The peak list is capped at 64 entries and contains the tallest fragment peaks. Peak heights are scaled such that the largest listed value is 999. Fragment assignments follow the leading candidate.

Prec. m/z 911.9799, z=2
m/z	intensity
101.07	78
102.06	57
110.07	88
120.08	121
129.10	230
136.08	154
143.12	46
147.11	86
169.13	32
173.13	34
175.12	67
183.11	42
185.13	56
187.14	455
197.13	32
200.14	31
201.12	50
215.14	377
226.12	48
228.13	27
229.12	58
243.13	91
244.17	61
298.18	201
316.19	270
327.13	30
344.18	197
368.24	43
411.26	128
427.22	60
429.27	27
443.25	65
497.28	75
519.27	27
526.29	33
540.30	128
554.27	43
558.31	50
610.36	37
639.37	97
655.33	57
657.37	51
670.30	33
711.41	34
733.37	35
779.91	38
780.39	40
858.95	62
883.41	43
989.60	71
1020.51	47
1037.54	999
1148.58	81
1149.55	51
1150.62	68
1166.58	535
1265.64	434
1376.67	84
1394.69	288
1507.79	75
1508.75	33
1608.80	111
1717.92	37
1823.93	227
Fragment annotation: 368.24 y3, 497.28 y4, 610.36 y5, 711.41 y6, 1037.54 y9, 519.27 y9++, 1166.58 y10, 1265.64 y11, 1394.69 y12, 1507.79 y13, 215.14 b2, 316.19 b3, 429.27 b4, 558.31 b5, 1020.51 y9-NH3, 1148.58 y10-H2O, 1149.55 y10-NH3, 1376.67 y12-H2O, 197.13 b2-H2O, 298.18 b3-H2O, 411.26 b4-H2O, 540.30 b5-H2O, 639.37 b6-H2O, 187.14 a2, 201.12 internal-EV-CO, 229.12 internal-EV, 243.13 internal-LE, 327.13 internal-PND, 344.18 internal-TLE, 443.25 internal-TLEV, 670.30 internal-PNDTIE, 102.06 immonium E
Assignment: TITLEVEPNDTIENVK[+8.0142] [99%]
Monoisotopic mass: 1821.9451 Da
Mass error: +0.1 ppm
Explained intensity: 70%
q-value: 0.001
Species: Gallus gallus
Measured neutral mass: 1821.945 Da

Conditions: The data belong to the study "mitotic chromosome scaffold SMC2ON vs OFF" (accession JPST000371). Sample from Gallus gallus. Sample details: material: mitotic chromosome scaffold; silac mix: SMC2 on versus SMC2 off. Protease: trypsin. Instrument used: LTQ Orbitrap Velos.